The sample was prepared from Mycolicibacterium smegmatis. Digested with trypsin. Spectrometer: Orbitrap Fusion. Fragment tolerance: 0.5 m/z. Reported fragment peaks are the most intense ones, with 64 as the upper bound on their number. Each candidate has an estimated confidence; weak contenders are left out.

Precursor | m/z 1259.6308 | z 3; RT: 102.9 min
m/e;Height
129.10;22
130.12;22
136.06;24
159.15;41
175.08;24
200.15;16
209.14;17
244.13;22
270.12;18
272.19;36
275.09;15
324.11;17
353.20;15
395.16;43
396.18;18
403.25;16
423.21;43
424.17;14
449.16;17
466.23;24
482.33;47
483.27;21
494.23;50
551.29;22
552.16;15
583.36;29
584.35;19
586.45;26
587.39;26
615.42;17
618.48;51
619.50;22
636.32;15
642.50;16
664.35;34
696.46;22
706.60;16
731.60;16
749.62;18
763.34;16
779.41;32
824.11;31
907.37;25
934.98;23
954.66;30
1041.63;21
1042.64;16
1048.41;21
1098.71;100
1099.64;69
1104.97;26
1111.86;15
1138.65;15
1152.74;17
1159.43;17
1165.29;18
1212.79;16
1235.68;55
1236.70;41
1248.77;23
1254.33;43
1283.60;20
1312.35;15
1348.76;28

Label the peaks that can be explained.
159.15 = Imm-W, 175.08 = y1, 272.19 = y2, 423.21 = b4, 424.17 = b4 isotope, 466.23 = a5, 482.33 = y4, 483.27 = y4 isotope, 494.23 = b5, 551.29 = b6, 583.36 = y5, 618.48 = y12^2, 636.32 = a7, 642.50 = b13^2, 664.35 = b7, 696.46 = y6, 706.60 = b15^2, 731.60 = y14^2, 779.41 = b8, 824.11 = y16^2, 907.37 = b9, 934.98 = b19^2, 954.66 = y9, 1041.63 = y10, 1042.64 = y10 isotope, 1048.41 = y19^2, 1098.71 = y11, 1099.64 = y11 isotope, 1104.97 = y20^2, 1235.68 = y12, 1236.70 = y12 isotope, 1283.60 = b13, 1348.76 = y13

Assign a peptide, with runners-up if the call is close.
{"AVDHAGIDQFTGAAGSALWFDANLLHGSGSNITPLPR": 0.99}